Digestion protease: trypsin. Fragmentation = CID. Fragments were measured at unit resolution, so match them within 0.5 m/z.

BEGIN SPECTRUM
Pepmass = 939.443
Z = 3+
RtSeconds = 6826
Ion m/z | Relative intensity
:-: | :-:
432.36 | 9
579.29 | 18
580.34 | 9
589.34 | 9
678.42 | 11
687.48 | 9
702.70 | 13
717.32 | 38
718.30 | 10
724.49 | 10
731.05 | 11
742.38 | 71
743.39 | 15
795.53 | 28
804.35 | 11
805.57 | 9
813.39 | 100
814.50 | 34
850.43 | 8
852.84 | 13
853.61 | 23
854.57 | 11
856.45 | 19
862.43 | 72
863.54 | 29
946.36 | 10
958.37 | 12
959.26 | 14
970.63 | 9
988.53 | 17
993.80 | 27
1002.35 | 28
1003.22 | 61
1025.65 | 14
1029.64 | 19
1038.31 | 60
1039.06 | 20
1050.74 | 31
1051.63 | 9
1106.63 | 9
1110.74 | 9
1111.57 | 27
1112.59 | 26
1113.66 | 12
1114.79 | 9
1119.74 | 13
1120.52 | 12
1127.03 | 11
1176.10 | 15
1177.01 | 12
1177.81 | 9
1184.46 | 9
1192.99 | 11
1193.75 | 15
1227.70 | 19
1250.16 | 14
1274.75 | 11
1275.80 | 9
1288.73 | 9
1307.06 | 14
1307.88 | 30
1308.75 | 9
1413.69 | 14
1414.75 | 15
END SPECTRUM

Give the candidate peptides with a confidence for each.
VM[Oxidation]RGEGAPSPIYEGEDSVIAYM[Oxidation]LDGK (99%)

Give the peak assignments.
y7 (813.39), y6 (742.38), b20++ (1038.31), b7 (717.32), y7 isotope (814.50), y19++ (1050.74), b15++ (795.53), b19++ or y18++ (1002.35), b11 (1111.57), y10 (1112.59), y15++ (853.61), y11 (1227.70), y5 (579.29), y13 isotope (1414.75), y6 isotope (743.39), y13 (1413.69), y9 (1025.65), b24++ (1307.06), b21++ (1119.74), b16++ (852.84), y10 isotope (1113.66), y17++ (958.37), b22++ (1192.99), b12 (1274.75), b14++ (731.05), b7 isotope (718.30), y5 isotope (580.34), b12 isotope (1275.80), y4 (432.36), b5 (589.34)

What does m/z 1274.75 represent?
What appears at m/z 1274.75 is b12, namely the first 12 residues (VMRGEGAPSPIY), charge 1+.